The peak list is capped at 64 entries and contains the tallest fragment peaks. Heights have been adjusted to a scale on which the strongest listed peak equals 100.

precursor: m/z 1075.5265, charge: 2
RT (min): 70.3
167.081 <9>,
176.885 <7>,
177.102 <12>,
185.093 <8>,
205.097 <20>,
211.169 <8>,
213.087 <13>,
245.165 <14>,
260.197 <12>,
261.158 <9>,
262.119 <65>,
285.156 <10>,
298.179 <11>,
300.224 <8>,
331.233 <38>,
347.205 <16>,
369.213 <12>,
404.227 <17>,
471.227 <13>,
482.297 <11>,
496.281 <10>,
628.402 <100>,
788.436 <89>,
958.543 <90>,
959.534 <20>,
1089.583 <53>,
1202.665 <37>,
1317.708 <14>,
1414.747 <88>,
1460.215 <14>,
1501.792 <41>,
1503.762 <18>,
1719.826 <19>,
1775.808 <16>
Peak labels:
260.20: y2
331.23: y3
628.40: y6
788.44: y7
958.54: y9
1089.58: y10
1202.67: y11
1317.71: y12
1414.75: y13
1501.79: y14
205.10: b2
262.12: b3
177.10: a2
167.08: internal SP-18
185.09: internal SP
213.09: internal PD
285.16: internal GLGG
298.18: internal PSI
369.21: internal PSIA
482.30: internal PSIAI
959.53: y9 isotope
Top hit: GFGLGGC(+57.02)SPDIMGIC(+57.02)PSIAIK
Match probability: 99%
Other candidates: none
Molecular formula: C93H152N24O28S3
Monoisotopic mass: 2149.0370 Da
Precursor mass error: +0.7 ppm
Cleavages seen: 12 of 20
Neutral mass: 2149.038 Da
Order not fixed by the main ion series: G1-F2, L4-C7, G13-I14, P16-I18, I20-K21

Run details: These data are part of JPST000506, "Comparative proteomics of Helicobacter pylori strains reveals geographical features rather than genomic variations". The sample: organism: Helicobacter pylori. Protein cleavage by trypsin.